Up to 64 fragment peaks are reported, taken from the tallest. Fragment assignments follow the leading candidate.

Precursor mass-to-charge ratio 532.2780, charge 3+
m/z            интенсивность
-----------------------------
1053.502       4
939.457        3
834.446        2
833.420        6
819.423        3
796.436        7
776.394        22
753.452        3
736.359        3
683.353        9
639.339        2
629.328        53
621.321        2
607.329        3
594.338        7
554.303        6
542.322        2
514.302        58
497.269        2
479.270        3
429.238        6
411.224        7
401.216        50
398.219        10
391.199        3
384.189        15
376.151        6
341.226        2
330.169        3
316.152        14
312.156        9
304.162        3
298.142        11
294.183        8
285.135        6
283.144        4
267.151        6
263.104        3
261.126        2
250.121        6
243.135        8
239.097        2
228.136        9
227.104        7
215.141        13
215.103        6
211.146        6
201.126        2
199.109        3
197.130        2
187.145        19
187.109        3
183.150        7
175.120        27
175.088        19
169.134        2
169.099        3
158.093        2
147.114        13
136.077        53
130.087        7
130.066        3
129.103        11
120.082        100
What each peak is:
- y1 +R, 175.120
- y2 +E, 304.162
- y3 +P, 401.216
- y4 +L, 514.302
- y5 +D, 629.328
- y6 +F, 776.394
- y7 +Y, 939.457
- y8 +N, 1053.502
- b2 +VD, 215.103
- b3 +T, 316.152
- b4 +I, 429.238
- b5 +L, 542.322
- b7 +NY, 819.423
- y1-NH3, 158.093
- y3-NH3, 384.189
- y4-NH3, 497.269
- b3-H2O, 298.142
- b4-H2O, 411.224
- b6-NH3, 639.339
- a2, 187.109
- int(LP-CO), 183.150
- int(TI-CO), 187.145
- int(TI-H2O), 197.130
- int(PE-CO), 199.109
- int(LP), 211.146
- int(TI), 215.141
- int(PE), 227.104
- int(LN), 228.136
- int(FD), 263.104
- int(DTI-H2O), 312.156
- int(DTI), 330.169
- int(LNY), 391.199
- imm F, 120.082
- imm Y, 136.077
Peptide call: VDTILNYFDLPER
Confidence: very high
Modified residues: none
Calculated mass: 1593.8039 Da
Mass error: +5.2 ppm
Intensity explained: 75%
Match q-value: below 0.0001
Precursor neutral mass: 1593.812 Da
Order taken from the database: V1-D2

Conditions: Source organism: Arabidopsis thaliana. Soluble proteins from ground 6 DAS seedlings in HEPES buffer, short SDS-PAGE, in-gel trypsin digestion; nanoLC on a 40 cm C18 column, 60 min gradient, Q Exactive HF DDA (top 30). Recorded for this sample: strain: Col-0; genotype: wild type; material: seedlings (cotyledons); treatment: lincomycin; time: 6 days after sowing; extract: soluble protein fraction. Digestion enzyme: trypsin.